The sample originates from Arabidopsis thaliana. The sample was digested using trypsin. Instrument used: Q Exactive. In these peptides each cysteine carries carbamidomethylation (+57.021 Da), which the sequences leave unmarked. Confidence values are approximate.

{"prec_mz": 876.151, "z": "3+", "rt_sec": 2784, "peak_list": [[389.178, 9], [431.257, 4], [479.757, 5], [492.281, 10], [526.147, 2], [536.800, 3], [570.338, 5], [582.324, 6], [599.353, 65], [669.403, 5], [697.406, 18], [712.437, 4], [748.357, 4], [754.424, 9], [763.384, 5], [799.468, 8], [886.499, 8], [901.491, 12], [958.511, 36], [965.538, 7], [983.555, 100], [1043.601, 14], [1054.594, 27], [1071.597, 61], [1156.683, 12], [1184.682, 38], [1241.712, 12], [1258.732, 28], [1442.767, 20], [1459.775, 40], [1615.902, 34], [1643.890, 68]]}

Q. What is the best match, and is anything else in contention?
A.
1) RDLNVVGFGLIGW(diox)LAPSSIPAINGK [90%]

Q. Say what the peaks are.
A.
431.257 y(4)
479.757 b(9)²⁺
492.281 y(10)²⁺
582.324 y(6)-NH3
599.353 y(6)
669.403 a(6)
697.406 b(6)
712.437 y(7)
754.424 b(7)
799.468 y(8)
886.499 y(9)
901.491 b(8)
958.511 b(9)
965.538 y(19)²⁺
983.555 y(10)
1043.601 a(10)
1054.594 y(11)
1071.597 b(10)
1156.683 a(11)
1184.682 b(11)
1241.712 b(12)
1442.767 y(14)
1459.775 b(13)
1615.902 a(15)
1643.890 b(15)

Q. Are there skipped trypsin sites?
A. The peptide has 1, after R1.

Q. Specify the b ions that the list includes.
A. b6, b7, b8, b9, b10, b11, b12, b13 and b15.